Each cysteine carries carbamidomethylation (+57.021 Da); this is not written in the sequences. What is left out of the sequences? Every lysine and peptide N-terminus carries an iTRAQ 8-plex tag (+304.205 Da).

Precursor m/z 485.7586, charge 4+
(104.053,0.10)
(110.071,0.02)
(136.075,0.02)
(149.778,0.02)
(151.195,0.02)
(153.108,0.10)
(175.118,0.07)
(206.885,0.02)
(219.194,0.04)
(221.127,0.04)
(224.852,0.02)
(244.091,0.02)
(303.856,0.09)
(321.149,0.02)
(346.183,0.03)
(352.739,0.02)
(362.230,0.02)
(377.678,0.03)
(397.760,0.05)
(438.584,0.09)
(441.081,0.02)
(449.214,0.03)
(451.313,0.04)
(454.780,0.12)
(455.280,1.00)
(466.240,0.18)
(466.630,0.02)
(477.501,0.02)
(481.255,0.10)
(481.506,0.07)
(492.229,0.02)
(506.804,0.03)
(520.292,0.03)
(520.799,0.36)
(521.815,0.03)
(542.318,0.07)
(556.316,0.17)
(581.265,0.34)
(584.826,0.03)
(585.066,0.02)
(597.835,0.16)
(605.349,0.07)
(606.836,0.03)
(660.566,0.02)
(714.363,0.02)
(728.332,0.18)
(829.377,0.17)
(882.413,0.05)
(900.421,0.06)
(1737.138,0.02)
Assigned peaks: 175.118 (y1+ +R); 466.240 (y3+ +QY); 581.265 (y4+ +D); 728.332 (y5+ +F); 829.377 (y6+ +T); 900.421 (y7+ +A); 362.230 (b1+ +G); 397.760 (b2++ +K); 455.280 (b3++ +D); 520.799 (b4++ +M); 556.316 (b5++ +A); 606.836 (b6++ +T); 321.149 (y2-NH3+); 449.214 (y3-NH3+); 882.413 (y7-H2O+); 597.835 (b6-H2O++); 481.255 (prec-H2O++++); 481.506 (prec-NH3++++); 244.091 (internal-DQ); 104.053 (M immonium); 136.075 (Y immonium)
Candidates, best first:
  GKDMATFDQYR [0.99]
Modified residues: only the fixed ones
Formula: C71[13C]14H134N22[15N]2O25S
Bond coverage: 9 of 10
Source protein: Protein fucoxanthin chlorophyll a/c protein (PTTT1_LOCUS43426, A0A8J9X5X0)
Species: Phaeodactylum tricornutum
Observed mass: 1939.005 Da

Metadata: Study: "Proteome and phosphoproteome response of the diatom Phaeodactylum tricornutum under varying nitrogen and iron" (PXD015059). The sample under study is from Phaeodactylum tricornutum. Experimental condition: material: cells. Digestion was done with trypsin. Run on LTQ Orbitrap Velos.